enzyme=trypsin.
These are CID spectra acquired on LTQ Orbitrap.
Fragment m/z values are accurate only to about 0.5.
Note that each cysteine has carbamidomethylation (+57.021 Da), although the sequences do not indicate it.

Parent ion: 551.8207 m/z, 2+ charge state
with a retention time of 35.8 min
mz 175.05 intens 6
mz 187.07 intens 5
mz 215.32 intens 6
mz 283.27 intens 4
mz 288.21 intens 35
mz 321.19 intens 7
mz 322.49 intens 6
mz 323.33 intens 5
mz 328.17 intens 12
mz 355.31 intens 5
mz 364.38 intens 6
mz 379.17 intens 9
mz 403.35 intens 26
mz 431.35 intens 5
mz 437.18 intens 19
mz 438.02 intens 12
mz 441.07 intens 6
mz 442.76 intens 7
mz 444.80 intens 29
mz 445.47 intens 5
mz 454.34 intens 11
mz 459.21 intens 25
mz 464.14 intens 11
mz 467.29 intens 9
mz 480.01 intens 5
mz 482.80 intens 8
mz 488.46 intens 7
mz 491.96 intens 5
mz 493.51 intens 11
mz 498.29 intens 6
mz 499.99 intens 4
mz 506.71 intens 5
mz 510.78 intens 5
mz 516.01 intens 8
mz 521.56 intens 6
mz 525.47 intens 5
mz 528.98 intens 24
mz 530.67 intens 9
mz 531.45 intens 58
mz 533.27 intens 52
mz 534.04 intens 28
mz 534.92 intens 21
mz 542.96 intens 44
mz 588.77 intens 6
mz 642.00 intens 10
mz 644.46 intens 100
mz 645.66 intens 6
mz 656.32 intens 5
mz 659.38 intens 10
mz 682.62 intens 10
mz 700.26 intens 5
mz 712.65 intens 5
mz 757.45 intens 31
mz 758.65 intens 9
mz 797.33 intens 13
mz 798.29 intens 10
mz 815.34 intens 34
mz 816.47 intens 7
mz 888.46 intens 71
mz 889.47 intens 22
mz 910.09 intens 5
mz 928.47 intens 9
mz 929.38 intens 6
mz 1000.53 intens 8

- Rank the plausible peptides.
  LTMLLQDLR - very strong

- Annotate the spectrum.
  {"y5": 644.46, "y7": 888.46, "y4": 531.45, "prec-H2O++": 542.96, "y2": 288.21, "b7": 815.34, "y6": 757.45, "y7++": 444.80, "y3": 403.35, "b4": 459.21, "y7 iso1": 889.47, "b7-H2O": 797.33, "b3-H2O": 328.17, "b8": 928.47, "y6++": 379.17, "y6 iso1": 758.65, "b7 iso1": 816.47, "y1": 175.05, "b8 iso1": 929.38, "b2": 215.32, "a4": 431.35, "a2": 187.07, "b6": 700.26}

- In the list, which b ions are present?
  b2, b4, b6, b7 and b8.